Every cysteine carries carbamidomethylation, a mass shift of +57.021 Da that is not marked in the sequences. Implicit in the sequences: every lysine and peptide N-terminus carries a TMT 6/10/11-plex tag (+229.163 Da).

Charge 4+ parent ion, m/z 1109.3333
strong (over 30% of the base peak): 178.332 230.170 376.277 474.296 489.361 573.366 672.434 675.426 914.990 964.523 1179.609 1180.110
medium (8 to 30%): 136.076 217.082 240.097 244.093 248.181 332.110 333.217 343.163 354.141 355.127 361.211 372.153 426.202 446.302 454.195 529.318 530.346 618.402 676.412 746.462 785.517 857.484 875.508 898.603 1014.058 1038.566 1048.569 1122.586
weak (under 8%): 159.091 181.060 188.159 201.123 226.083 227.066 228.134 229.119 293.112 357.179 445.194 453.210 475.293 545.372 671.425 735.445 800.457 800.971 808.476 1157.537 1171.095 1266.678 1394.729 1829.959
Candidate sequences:
- MLVVLLQGTREEDDVVSEDLVQQDVQDLYEAGELK, 0.99
Modifications: only the fixed ones | Formula: C187[13C]8H319N45[15N]2O67S | Theoretical neutral mass: 4433.2929 Da | Intensity explained: 77% | From protein: Annexin A6 (ANXA6, P08133) | Protein positions: 157-191 | Observed mass: 4433.304 Da | Residues the ladder does not order: Q7-E11, E12-D14, S17-D19, L20-V25, D27-L28
Interpreted peaks: 136.08 [imm. Y]; 201.12 [DL-CO internal]; 217.08 [SE internal]; 228.13 [VQ internal]; 229.12 [DL internal]; 230.17 [whole tag]; 244.09 [QD internal]; 293.11 [YE internal]; 332.11 [SED internal]; 333.22 [a1]; 343.16 [QDV internal]; 357.18 [QDL internal]; 361.21 [b1]; 372.15 [QQD internal]; 376.28 [y1]; 445.19 [SEDL internal]; 446.30 [a2]; 474.30 [b2]; 489.36 [y2]; 545.37 [a3]; 573.37 [b3]; 618.40 [y3]; 672.43 [b4]; 675.43 [y4]; 735.45 [b11^2]; 746.46 [y5]; 785.52 [b5]; 875.51 [y6]; 898.60 [b6]; 914.99 [b14^2]; 964.52 [b15^2]; 1014.06 [b16^2]; 1038.57 [y7]; 1048.57 [b17-H2O^2]; 1171.10 [b19-NH3^2]; 1179.61 [b19^2]; 1180.11 [b19^2 isotope]; 1266.68 [y9]; 1394.73 [y10]

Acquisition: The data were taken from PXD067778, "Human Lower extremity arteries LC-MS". Derived from Homo sapiens. Sample conditions: material: lower extremity artery. The digestion used trypsin. For these measurements the instrument was TripleTOF 5600 and fragmentation was done by HCD.